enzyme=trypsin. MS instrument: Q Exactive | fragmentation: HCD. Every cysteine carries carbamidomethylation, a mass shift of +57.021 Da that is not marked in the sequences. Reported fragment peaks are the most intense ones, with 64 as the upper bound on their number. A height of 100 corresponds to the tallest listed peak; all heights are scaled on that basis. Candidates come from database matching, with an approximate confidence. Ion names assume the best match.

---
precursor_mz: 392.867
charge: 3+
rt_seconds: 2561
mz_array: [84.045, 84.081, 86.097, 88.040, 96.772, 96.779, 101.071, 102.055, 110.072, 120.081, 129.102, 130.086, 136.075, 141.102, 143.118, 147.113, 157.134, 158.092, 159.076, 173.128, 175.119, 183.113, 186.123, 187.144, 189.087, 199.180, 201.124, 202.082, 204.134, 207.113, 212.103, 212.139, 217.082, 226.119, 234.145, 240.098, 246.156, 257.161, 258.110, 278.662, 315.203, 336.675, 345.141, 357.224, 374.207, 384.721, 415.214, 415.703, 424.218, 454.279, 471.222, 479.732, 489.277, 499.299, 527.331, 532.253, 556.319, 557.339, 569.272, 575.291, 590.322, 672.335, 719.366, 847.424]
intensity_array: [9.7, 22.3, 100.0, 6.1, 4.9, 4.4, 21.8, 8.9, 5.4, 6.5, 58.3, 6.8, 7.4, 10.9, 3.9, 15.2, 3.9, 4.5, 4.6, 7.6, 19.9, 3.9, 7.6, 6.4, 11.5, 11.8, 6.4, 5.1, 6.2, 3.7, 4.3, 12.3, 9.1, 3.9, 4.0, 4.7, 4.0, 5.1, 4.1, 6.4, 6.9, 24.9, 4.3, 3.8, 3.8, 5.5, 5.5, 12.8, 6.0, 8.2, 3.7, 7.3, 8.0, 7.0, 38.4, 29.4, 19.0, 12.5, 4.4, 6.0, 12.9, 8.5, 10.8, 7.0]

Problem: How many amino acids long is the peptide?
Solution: Peptide length = 10 residues.

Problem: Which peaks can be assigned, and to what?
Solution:
m/z 147.113: y1 +K
m/z 489.277: y4 +GER
m/z 590.322: y5 +T
m/z 719.366: y6 +E
m/z 847.424: y7 +Q
m/z 424.218: y7^2
m/z 532.253: y9^2 +SE
m/z 201.124: b2 +LS
m/z 129.102: y1-18
m/z 130.086: y1-17
m/z 415.214: y7-18^2
m/z 415.703: y7-17^2
m/z 479.732: y8-18^2
m/z 183.113: b2-18
m/z 173.128: a2
m/z 345.141: internal SEQ
m/z 84.045: E-18 immonium
m/z 84.081: K-17 immonium
m/z 86.097: L/I immonium
m/z 101.071: Q immonium
m/z 102.055: E immonium

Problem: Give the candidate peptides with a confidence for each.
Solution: LSEQETGERK, 0.99

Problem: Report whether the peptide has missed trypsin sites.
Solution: After R9; 1 in total.